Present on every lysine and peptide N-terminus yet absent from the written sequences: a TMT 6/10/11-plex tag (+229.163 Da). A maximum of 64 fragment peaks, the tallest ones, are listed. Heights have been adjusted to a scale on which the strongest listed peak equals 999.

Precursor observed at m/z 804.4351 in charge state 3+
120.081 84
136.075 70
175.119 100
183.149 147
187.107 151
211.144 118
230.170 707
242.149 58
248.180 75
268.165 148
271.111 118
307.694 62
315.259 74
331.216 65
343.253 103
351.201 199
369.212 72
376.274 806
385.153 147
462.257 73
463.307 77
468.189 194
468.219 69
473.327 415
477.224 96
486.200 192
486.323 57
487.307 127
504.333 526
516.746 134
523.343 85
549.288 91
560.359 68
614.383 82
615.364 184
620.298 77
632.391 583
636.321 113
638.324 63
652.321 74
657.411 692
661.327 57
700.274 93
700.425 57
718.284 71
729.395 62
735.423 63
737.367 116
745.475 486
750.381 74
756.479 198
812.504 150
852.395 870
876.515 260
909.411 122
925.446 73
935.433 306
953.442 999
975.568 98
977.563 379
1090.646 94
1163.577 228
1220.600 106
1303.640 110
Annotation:
* 376.27 = y1 +K
* 504.33 = y2 +Q
* 632.39 = y3 +Q
* 745.48 = y4 +L
* 876.52 = y5 +M
* 977.56 = y6 +T
* 1090.65 = y7 +L
* 331.22 = b1 +T
* 462.26 = b2 +M
* 549.29 = b3 +S
* 636.32 = b4 +S
* 737.37 = b5 +T
* 852.40 = b6 +D
* 953.44 = b7 +T
* 1163.58 = b9 +PL
* 1220.60 = b10 +G
* 486.32 = y2-H2O
* 487.31 = y2-NH3
* 614.38 = y3-H2O
* 615.36 = y3-NH3
* 935.43 = b7-H2O
* 1303.64 = b11-H2O
* 925.45 = a7
* 183.15 = PL-CO internal
* 211.14 = PL internal
* 242.15 = LQ internal
* 268.17 = PLG internal
* 369.21 = TPLG internal
* 230.17 = whole tag
Sequence: TMSSTDTPLGTLTMLQQK - 99%
PTMs: only the fixed ones | Chemical formula: C97[13C]8H181N23[15N]2O34S2 | Error: -0.8 ppm | Backbone bonds with an ion: 16 of 17 | Measured neutral mass: 2410.283 Da | Residues the ladder does not order: P8-L9

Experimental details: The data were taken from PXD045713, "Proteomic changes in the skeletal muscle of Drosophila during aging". Sample: Drosophila melanogaster. Experimental condition: run type: fraction series; strain: w1118; material: thorax (skeletal muscle), male; mixed conditions: age 1 week and 8 weeks; fraction: 4. Digestion was done with trypsin. The instrument in this experiment was Orbitrap Fusion; ions were fragmented by HCD.